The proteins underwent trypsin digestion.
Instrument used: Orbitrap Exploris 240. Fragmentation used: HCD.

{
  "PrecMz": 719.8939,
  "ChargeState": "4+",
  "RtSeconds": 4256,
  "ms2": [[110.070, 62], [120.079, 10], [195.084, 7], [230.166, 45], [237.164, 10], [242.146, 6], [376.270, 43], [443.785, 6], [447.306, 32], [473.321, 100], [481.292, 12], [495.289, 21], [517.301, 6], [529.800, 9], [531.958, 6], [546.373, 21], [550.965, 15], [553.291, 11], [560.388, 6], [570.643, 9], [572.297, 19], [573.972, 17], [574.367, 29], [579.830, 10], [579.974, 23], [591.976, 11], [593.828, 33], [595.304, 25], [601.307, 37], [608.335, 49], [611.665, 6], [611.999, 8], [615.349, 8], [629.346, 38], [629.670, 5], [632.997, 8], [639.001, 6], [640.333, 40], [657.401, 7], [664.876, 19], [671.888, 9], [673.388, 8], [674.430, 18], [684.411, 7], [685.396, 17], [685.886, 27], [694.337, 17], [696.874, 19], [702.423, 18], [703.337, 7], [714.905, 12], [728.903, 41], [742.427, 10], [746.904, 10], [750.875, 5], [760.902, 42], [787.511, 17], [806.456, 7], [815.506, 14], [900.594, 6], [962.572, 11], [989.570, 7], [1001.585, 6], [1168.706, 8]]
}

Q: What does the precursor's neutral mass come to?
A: With 1.00728 as the proton mass, (m/z − 1.00728) × 4 = 2875.546 Da.

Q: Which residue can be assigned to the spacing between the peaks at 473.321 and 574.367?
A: Gap of 101.046 observed, consistent with residue mass 101.048 for threonine (T).

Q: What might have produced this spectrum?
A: [+229.1629]-LK[+229.1629]GEM[+15.9949]MDLQHGSLFLQTPK[+229.1629] [probable]; else [+229.1629]-LK[+229.1629]GEMM[+15.9949]DLQHGSLFLQTPK[+229.1629] [outside chance]

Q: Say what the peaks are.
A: y(1) = 376.270 | y(2) = 473.321 | y(2) 2+ = 237.164 | y(3) = 574.367 | y(4) = 702.423 | y(5) = 815.506 | y(6) = 962.572 | b(4) 2+ = 443.785 | b(5) 2+ = 517.301 | b(7) 2+ = 640.333 | b(8) 2+ = 696.874 | b(9) 2+ = 760.902 | b(10) 3+ = 553.291 | b(11) 3+ = 572.297 | b(12) 3+ = 601.307 | b(13) 3+ = 639.001 | y(4)-H2O = 684.411 | y(4)-NH3 = 685.396 | int(HG) = 195.084 | int(LQ) = 242.146 | H immonium = 110.070 | F immonium = 120.079 | whole tag = 230.166

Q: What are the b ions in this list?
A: b4, b5, b7, b8, b9, b10, b11, b12 and b13.

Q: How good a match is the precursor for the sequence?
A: Theory gives m/z 719.9050; the error is then -15.4 ppm.